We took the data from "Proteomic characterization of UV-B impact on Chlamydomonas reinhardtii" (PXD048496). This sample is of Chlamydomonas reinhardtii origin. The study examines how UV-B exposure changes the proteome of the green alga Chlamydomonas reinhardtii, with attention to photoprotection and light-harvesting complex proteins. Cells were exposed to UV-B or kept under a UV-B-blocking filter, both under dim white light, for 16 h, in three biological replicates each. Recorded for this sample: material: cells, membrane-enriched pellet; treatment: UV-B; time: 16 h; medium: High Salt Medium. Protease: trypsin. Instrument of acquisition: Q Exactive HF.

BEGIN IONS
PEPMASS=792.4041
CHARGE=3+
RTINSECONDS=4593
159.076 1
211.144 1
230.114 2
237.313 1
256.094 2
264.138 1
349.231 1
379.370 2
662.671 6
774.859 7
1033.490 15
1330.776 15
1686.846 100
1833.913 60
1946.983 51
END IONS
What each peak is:
b_2+	159.076
b_3+	230.114
y_15+	1686.846
y_16+	1833.913
y_17+	1946.983
Top candidate: SAAAQLFPGSDIEVFPADLRDR, 60%
Neutral mass: 2374.190 Da